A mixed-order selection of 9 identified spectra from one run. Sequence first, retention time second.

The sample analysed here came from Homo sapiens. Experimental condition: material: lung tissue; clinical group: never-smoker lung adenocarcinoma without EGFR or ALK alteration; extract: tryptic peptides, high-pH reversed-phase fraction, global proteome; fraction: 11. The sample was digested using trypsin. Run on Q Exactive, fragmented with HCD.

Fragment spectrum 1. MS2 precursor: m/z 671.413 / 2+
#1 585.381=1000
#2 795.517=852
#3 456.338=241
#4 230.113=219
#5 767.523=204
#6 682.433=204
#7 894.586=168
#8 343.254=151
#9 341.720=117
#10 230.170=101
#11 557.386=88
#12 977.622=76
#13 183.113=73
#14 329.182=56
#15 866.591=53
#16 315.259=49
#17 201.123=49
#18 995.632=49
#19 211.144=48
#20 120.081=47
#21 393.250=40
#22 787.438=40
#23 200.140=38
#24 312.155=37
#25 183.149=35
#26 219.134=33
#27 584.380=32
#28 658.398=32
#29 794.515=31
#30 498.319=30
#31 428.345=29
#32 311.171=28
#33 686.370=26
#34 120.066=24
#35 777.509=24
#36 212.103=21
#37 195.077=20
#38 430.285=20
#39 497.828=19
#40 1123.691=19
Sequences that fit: {"(+229.16)-LLEPLVTQVT": "99%"}
Fragment assignments: 120.07 -> y1 +T | 219.13 -> y2 +V | 343.25 -> b1 +(+229.16)-L | 456.34 -> b2 +L | 585.38 -> b3 +E | 682.43 -> b4 +P | 795.52 -> b5 +L | 894.59 -> b6 +V | 995.63 -> b7 +T | 1123.69 -> b8 +Q | 201.12 -> y2-H2O | 329.18 -> y3-H2O | 777.51 -> b5-H2O | 977.62 -> b7-H2O | 315.26 -> a1 | 428.35 -> a2 | 557.39 -> a3 | 767.52 -> a5 | 866.59 -> a6 | 183.15 -> internal PL-CO | 211.14 -> internal PL | 212.10 -> internal TQ-H2O | 230.11 -> internal TQ | 230.17 -> intact tag
Eluted at 176.0 min

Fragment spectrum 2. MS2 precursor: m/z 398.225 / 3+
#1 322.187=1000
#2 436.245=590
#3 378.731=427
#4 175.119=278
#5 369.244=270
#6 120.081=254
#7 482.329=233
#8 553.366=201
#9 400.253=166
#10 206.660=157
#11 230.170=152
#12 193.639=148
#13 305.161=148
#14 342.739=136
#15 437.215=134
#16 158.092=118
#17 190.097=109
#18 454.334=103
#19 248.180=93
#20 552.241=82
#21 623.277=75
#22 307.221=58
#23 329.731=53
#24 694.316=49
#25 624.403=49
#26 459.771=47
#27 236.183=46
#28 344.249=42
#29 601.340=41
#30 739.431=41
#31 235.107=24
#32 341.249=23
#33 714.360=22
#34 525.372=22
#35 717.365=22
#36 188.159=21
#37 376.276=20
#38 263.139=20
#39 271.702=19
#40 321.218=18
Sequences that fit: {"(+229.16)-RLAADDFR": "99%"}
Fragment assignments: 175.12 -> y1 +R | 322.19 -> y2 +F | 437.22 -> y3 +D | 552.24 -> y4 +D | 623.28 -> y5 +A | 694.32 -> y6 +A | 193.64 -> b1^2+ +(+229.16)-R | 321.22 -> b4^2+ +LAA | 378.73 -> b5^2+ +D | 436.25 -> b6^2+ +D | 158.09 -> y1-NH3 | 305.16 -> y2-NH3 | 482.33 -> b2-NH3 | 553.37 -> b3-NH3 | 624.40 -> b4-NH3 | 739.43 -> b5-NH3 | 120.08 -> F immonium | 230.17 -> intact tag
Eluted at 99.8 min

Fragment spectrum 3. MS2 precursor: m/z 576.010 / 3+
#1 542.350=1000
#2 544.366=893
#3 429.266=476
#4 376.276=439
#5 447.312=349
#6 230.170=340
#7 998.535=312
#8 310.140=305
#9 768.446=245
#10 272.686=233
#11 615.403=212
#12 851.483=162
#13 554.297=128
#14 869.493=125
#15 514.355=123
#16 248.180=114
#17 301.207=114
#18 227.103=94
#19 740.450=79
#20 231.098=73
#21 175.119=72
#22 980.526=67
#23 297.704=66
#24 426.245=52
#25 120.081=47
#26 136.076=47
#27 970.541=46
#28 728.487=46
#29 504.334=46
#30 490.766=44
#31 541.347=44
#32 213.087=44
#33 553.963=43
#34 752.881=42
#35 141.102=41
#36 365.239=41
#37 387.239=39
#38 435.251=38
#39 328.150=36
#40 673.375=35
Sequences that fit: {"(+229.16)-AQLPETEIAPAK(+229.16)": "99%"}
Fragment assignments: 376.28 -> y1 +K(+229.16) | 447.31 -> y2 +A | 544.37 -> y3 +P | 272.69 -> y3^2+ | 615.40 -> y4 +A | 728.49 -> y5 +I | 301.21 -> b1 +(+229.16)-A | 429.27 -> b2 +Q | 542.35 -> b3 +L | 768.45 -> b5 +PE | 869.49 -> b6 +T | 998.54 -> b7 +E | 851.48 -> b6-H2O | 980.53 -> b7-H2O | 514.36 -> a3 | 740.45 -> a5 | 970.54 -> a7 | 213.09 -> internal ET-H2O | 227.10 -> internal PE | 231.10 -> internal ET | 310.14 -> internal PET-H2O | 328.15 -> internal PET | 230.17 -> intact tag
Eluted at 133.8 min

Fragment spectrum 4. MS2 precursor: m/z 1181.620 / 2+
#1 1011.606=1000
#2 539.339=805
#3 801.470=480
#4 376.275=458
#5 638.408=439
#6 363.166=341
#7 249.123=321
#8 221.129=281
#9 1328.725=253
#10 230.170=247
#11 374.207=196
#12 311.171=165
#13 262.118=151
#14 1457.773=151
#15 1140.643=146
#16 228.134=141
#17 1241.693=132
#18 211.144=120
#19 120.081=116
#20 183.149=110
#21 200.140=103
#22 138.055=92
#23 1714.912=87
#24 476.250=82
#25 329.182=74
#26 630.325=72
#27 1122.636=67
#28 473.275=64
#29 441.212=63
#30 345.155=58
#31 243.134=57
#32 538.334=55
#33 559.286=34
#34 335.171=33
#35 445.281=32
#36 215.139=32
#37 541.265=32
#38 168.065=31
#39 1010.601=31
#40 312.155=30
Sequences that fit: {"TFNLTAGSLESTEPIYVYK(+229.16)": "99%"}
Fragment assignments: 376.28 -> y1 +K(+229.16) | 539.34 -> y2 +Y | 638.41 -> y3 +V | 801.47 -> y4 +Y | 1011.61 -> y6 +PI | 1140.64 -> y7 +E | 1241.69 -> y8 +T | 1328.73 -> y9 +S | 1457.77 -> y10 +E | 1714.91 -> y13 +GSL | 249.12 -> b2 +TF | 363.17 -> b3 +N | 476.25 -> b4 +L | 1122.64 -> y7-H2O | 345.16 -> b3-H2O | 559.29 -> b5-H2O | 630.33 -> b6-H2O | 221.13 -> a2 | 335.17 -> a3 | 183.15 -> internal PI-CO | 200.14 -> internal NL-CO | 211.14 -> internal PI | 215.14 -> internal LT | 228.13 -> internal NL | 243.13 -> internal LE | 262.12 -> internal FN | 311.17 -> internal NLT-H2O | 329.18 -> internal NLT | 374.21 -> internal PIY | 473.28 -> internal PIYV | 120.08 -> F immonium | 230.17 -> intact tag
Eluted at 164.3 min

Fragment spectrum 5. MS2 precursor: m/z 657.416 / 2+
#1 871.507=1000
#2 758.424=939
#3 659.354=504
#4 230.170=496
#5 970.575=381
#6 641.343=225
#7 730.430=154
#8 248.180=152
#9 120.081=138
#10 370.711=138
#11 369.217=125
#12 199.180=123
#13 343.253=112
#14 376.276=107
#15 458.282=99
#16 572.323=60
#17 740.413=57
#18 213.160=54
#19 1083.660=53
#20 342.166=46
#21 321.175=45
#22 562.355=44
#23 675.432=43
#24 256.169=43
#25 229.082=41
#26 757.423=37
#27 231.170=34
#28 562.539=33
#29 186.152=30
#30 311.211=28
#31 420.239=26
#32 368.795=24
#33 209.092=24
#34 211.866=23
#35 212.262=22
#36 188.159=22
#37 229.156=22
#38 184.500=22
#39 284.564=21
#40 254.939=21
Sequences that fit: {"(+229.16)-IDNSVLVLIV": "99%"}
Fragment assignments: 231.17 -> y2 +IV | 343.25 -> b1 +(+229.16)-I | 458.28 -> b2 +D | 572.32 -> b3 +N | 659.35 -> b4 +S | 758.42 -> b5 +V | 871.51 -> b6 +L | 970.58 -> b7 +V | 1083.66 -> b8 +L | 213.16 -> y2-H2O | 641.34 -> b4-H2O | 740.41 -> b5-H2O | 730.43 -> a5 | 230.17 -> intact tag
Eluted at 181.6 min

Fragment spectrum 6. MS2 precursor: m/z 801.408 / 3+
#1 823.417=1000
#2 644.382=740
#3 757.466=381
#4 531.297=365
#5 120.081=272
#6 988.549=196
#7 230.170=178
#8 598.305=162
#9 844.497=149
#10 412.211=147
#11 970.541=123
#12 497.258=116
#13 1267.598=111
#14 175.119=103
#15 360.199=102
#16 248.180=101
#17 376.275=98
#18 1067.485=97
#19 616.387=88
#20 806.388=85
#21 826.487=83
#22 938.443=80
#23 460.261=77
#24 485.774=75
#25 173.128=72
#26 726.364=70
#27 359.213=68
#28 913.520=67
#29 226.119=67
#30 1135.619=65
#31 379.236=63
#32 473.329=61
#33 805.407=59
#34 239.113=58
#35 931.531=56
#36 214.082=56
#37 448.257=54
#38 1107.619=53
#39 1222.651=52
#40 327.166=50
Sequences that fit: {"(+229.16)-ETALLSSGFSLEDPQTHANR": "99%"}
Fragment assignments: 175.12 -> y1 +R | 360.20 -> y3 +AN | 497.26 -> y4 +H | 598.31 -> y5 +T | 726.36 -> y6 +Q | 823.42 -> y7 +P | 412.21 -> y7^2+ | 938.44 -> y8 +D | 1067.49 -> y9 +E | 1267.60 -> y11 +SL | 359.21 -> b1 +(+229.16)-E | 460.26 -> b2 +T | 531.30 -> b3 +A | 644.38 -> b4 +L | 757.47 -> b5 +L | 844.50 -> b6 +S | 931.53 -> b7 +S | 988.55 -> b8 +G | 1135.62 -> b9 +F | 1222.65 -> b10 +S | 805.41 -> y7-H2O | 806.39 -> y7-NH3 | 826.49 -> b6-H2O | 913.52 -> b7-H2O | 970.54 -> b8-H2O | 616.39 -> a4 | 1107.62 -> a9 | 226.12 -> internal PQ | 239.11 -> internal TH | 327.17 -> internal PQT | 120.08 -> F immonium | 230.17 -> intact tag
Eluted at 148.0 min

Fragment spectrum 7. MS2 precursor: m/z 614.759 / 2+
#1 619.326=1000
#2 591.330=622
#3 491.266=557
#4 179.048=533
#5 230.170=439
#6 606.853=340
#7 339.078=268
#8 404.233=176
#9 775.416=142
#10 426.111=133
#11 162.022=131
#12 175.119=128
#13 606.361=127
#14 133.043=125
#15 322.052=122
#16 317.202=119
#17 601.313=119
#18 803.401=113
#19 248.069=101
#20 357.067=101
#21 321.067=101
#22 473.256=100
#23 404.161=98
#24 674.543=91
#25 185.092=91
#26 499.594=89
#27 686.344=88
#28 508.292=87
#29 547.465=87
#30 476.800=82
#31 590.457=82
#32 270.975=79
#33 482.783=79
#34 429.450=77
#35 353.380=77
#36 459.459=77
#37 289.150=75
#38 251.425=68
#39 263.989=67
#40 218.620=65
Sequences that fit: {"(+229.16)-SSSQPSSC(+57.02)C(+57.02)": "99%"}
Fragment assignments: 179.05 -> y1 +C(+57.02) | 339.08 -> y2 +C(+57.02) | 426.11 -> y3 +S | 317.20 -> b1 +(+229.16)-S | 404.23 -> b2 +S | 491.27 -> b3 +S | 619.33 -> b4 +Q | 321.07 -> y2-H2O | 473.26 -> b3-H2O | 601.31 -> b4-H2O | 591.33 -> a4 | 185.09 -> internal PS | 248.07 -> internal SC(+57.02) | 133.04 -> C(cam) immonium | 230.17 -> intact tag
Eluted at 73.1 min

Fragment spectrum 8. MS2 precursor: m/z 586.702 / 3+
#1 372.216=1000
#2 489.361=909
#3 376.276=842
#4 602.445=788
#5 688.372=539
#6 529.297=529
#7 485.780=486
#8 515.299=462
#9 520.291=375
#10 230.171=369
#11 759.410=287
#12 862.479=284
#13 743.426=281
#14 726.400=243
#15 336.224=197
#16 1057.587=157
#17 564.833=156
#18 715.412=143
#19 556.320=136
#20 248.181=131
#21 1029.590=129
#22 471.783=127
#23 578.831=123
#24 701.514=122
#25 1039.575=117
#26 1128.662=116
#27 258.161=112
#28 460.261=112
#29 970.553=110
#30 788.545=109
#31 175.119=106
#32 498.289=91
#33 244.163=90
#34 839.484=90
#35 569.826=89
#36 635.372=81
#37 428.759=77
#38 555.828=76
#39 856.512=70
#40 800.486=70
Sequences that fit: {"(+229.16)-RELDLNSVLLK(+229.16)": "99%"}
Fragment assignments: 376.28 -> y1 +K(+229.16) | 489.36 -> y2 +L | 602.45 -> y3 +L | 701.51 -> y4 +V | 788.55 -> y5 +S | 258.16 -> b2^2+ +(+229.16)-RE | 743.43 -> b4 +LD | 372.22 -> b4^2+ | 856.51 -> b5 +L | 428.76 -> b5^2+ | 970.55 -> b6 +N | 485.78 -> b6^2+ | 1057.59 -> b7 +S | 529.30 -> b7^2+ | 578.83 -> b8^2+ +V | 635.37 -> b9^2+ +L | 498.29 -> b2-NH3 | 726.40 -> b4-NH3 | 839.48 -> b5-NH3 | 1039.58 -> b7-H2O | 520.29 -> b7-H2O^2+ | 569.83 -> b8-H2O^2+ | 1029.59 -> a7 | 230.17 -> intact tag
Eluted at 151.9 min

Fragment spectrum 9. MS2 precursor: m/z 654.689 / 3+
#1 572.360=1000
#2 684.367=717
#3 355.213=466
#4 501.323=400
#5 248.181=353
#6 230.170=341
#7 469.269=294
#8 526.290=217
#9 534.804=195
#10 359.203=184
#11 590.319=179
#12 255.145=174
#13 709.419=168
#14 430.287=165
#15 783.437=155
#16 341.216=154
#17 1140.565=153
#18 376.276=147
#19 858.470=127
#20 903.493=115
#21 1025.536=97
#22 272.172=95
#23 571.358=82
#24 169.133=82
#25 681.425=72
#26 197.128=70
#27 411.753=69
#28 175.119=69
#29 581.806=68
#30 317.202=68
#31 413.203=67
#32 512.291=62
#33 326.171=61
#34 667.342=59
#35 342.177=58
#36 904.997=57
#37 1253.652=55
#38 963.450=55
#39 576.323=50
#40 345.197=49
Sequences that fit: {"(+229.16)-SIAAHLDNQVPVESPR": "99%"}
Fragment assignments: 175.12 -> y1 +R | 272.17 -> y2 +P | 359.20 -> y3 +S | 684.37 -> y6 +PVE | 783.44 -> y7 +V | 1025.54 -> y9 +NQ | 1140.57 -> y10 +D | 1253.65 -> y11 +L | 317.20 -> b1 +(+229.16)-S | 430.29 -> b2 +I | 501.32 -> b3 +A | 572.36 -> b4 +A | 709.42 -> b5 +H | 355.21 -> b5^2+ | 411.75 -> b6^2+ +L | 469.27 -> b7^2+ +D | 526.29 -> b8^2+ +N | 590.32 -> b9^2+ +Q | 255.15 -> y2-NH3 | 342.18 -> y3-NH3 | 667.34 -> y6-NH3 | 581.81 -> b9-NH3^2+ | 681.43 -> a5 | 169.13 -> internal VP-CO | 197.13 -> internal VP | 326.17 -> internal PVE | 413.20 -> internal PVES | 230.17 -> intact tag
Eluted at 119.1 min